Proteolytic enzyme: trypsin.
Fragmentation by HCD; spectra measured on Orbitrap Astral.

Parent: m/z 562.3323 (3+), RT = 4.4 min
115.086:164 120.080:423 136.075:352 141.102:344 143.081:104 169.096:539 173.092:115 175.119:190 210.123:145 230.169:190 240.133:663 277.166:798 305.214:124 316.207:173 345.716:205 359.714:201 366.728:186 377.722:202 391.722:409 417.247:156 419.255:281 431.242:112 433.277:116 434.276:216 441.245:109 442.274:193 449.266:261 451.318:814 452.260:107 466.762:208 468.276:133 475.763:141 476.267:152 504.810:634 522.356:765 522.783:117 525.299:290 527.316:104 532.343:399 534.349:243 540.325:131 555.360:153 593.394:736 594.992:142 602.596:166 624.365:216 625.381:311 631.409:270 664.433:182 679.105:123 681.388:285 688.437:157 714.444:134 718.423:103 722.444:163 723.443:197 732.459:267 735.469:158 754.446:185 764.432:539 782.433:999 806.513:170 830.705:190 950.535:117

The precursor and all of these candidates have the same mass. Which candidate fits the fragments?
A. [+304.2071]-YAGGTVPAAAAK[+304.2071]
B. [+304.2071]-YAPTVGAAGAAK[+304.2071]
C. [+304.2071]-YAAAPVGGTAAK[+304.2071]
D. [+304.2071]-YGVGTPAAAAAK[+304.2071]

D fits best. Matched fragment ions of the b and y series: 7 for A, 4 for B, 5 for C and 12 for D.

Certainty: firm
Fragment assignments: 451.318 [y1]; 522.356 [y2]; 593.394 [y3]; 664.433 [y4]; 735.469 [y5]; 806.513 [y6]; 468.276 [b1]; 525.299 [b2]; 624.365 [b3]; 681.388 [b4]; 782.433 [b5]; 950.535 [b7]; 764.432 [b5-H2O]; 754.446 [a5]; 240.133 [PAA internal]; 136.075 [imm Y]; 305.214 [cleaved tag]